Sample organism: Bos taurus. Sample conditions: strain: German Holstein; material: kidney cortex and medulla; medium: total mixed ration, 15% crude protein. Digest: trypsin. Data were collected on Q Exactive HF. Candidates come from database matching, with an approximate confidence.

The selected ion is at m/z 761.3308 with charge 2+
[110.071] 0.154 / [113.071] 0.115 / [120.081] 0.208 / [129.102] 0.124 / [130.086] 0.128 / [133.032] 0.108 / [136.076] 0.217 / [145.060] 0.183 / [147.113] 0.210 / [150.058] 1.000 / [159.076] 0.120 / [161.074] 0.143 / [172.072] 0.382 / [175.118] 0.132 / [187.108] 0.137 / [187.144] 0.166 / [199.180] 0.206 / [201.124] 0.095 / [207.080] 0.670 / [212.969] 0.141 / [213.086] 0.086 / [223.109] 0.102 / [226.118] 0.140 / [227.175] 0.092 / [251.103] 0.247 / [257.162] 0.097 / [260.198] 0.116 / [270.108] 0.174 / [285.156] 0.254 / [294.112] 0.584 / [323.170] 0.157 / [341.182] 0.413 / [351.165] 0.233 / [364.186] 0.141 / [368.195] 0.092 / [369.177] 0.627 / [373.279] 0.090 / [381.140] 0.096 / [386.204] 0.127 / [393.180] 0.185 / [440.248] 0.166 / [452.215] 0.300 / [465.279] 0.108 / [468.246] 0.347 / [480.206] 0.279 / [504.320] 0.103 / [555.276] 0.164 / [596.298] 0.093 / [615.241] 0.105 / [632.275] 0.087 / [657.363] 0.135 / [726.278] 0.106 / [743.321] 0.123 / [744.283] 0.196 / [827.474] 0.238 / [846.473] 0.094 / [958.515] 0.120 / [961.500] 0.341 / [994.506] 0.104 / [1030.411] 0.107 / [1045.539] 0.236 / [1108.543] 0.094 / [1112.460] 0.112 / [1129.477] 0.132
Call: GNLTDMEPN[Deamidated]GVVSGM [90%]
Precursor mass error: -1.1 ppm
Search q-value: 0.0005
Source protein: 4-hydroxyphenylpyruvate dioxygenase (HPD, Q5EA20)
Position in protein: 379-393
Taxon: Bos taurus
Precursor neutral mass: 1520.647 Da
Order not fixed by the main ion series: G1-N2, D5-M6, E7-G10
Assignments:
150.058,y1
207.080,y2
369.177,b4-17
294.112,y3
172.072,b2
468.246,int PN[Deamidated]GVV
285.156,b3
744.283,b7-17
393.180,y4
270.108,int PN[Deamidated]G
555.276,int PN[Deamidated]GVVS
1129.477,b11
386.204,b4
1112.460,b11-17
1030.411,b10
615.241,b6-17
257.162,a3
368.195,b4-18
632.275,b6